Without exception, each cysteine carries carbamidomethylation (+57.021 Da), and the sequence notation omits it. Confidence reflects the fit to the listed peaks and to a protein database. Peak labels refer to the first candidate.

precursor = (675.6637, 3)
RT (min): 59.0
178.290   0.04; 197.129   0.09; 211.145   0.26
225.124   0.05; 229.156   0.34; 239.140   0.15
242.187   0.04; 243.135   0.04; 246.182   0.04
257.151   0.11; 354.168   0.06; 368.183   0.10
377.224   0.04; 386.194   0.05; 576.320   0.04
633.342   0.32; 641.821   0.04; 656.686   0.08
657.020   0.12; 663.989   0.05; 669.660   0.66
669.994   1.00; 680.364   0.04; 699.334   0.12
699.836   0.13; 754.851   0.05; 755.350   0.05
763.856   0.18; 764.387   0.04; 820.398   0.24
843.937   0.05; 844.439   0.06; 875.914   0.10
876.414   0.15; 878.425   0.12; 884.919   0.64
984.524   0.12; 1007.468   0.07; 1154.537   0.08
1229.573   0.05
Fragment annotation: y2 +VK at 246.182, y3 +M at 377.224, y5 +AQ at 576.320, y6 +G at 633.342, y7 +M at 764.387, y8 +N at 878.425, y9 +E at 1007.468, y10 +F at 1154.537, y11 2+ +K at 641.821, y12 2+ +D at 699.334, y13 2+ +E at 763.856, y14 2+ +L at 820.398, y15 2+ +E at 884.919, b2 +E[+14.0157]I at 257.151, b3 +E at 386.194, y13-H2O 2+ at 754.851, y15-H2O 2+ at 875.914, y15-NH3 2+ at 876.414, b2-H2O at 239.140, b3-H2O at 368.183, a2 at 229.156, parent-H2O 3+ at 669.660, parent-NH3 3+ at 669.994, internal IE-H2O at 225.124, internal IE at 243.135, y12 2+ isotope at 699.836, y13-H2O 2+ isotope at 755.350
Peptide: E[+14.0157]IELEDKFENMGAQMVK (good)
Calculated mass: 2023.9595 Da | Intensity explained: 82% | Backbone bonds with an ion: 13 of 16 | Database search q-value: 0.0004 | Protein: Chaperonin GroEL (groEL, P0A6F7) | Measured neutral mass: 2023.969 Da | Order not fixed by the main ion series: E1-I2, A13-Q14, V16-K17

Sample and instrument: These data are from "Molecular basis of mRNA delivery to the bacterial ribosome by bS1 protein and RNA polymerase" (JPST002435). The sample originates from Escherichia coli. Sample details: fraction: peptide SEC fraction 8. Proteolytic enzyme: trypsin. The measurements used Orbitrap Fusion Lumos as the mass spectrometer and HCD for fragmentation.